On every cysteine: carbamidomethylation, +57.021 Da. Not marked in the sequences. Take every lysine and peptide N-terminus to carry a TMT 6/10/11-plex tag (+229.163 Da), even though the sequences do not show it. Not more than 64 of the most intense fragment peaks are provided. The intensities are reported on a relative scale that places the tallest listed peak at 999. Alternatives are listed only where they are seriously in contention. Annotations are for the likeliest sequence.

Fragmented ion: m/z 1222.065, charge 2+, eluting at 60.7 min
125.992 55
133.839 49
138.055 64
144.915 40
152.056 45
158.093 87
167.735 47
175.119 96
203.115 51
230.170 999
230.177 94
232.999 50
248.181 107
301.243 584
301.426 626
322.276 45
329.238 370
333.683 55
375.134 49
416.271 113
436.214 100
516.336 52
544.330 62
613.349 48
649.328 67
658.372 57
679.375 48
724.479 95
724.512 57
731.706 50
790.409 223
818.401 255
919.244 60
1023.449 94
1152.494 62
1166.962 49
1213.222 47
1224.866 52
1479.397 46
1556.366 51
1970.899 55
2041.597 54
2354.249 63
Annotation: 175.119 = y1, 436.214 = y4, 649.328 = y6, 1023.449 = y9, 1152.494 = y10, 329.238 = b1, 416.271 = b2, 544.330 = b3, 658.372 = b4, 818.401 = b5, 158.093 = y1-NH3, 301.243 = a1, 516.336 = a3, 790.409 = a5, 375.134 = int. ENM, 230.170 = whole tag
First choice: VSQNCICSIENMENVSSSR - 0.99
PTMs: only the fixed ones; Chemical formula: C93[13C]4H164N29[15N]O37S3; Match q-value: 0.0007; Residues whose order the peaks leave open: I6-I9, N11-E13, N14-V15

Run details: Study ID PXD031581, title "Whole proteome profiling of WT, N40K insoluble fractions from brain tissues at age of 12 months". Organism of origin: Mus musculus. Sample conditions: run type: fraction series; material: hippocampus; time: 12 months of age; extract: RIPA-insoluble fraction (8 M urea, 2% SDS); tmt mix: wild type and N40K transgenic; fraction: 34. Protease: trypsin. Measured on Q Exactive HF (HCD).